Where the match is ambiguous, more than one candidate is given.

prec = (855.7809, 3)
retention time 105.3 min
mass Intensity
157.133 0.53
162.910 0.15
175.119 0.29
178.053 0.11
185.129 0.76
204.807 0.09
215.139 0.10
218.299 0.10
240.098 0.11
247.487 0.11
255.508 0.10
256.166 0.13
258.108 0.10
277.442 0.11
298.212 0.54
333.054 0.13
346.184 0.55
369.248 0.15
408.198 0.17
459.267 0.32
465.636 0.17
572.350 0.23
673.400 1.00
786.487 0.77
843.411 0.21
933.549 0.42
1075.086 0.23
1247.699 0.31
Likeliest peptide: ALLAAGEQKYGTDEGQFITILGNR
Probability: 90%
Alternative assignments: none close
Mods: none
Formula: C113H181N31O37
Theoretical neutral mass: 2564.3235 Da
Bonds covered: 10 of 23
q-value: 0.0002
Residues the ladder does not order: A1-L2, A5-Q16, G22-N23
Peak assignments: [(157.133, "a2"), (175.119, "y1"), (185.129, "b2"), (215.139, "int(IT)"), (240.098, "int(EQ-H2O)"), (256.166, "int(LAA)"), (258.108, "int(EQ)"), (298.212, "b3"), (346.184, "y3"), (369.248, "b4"), (459.267, "y4"), (572.350, "y5"), (673.400, "y6"), (786.487, "y7"), (933.549, "y8")]

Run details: Recorded for this sample: organism: Carassius carassius. Protein cleavage by trypsin. Instrument = Q Exactive.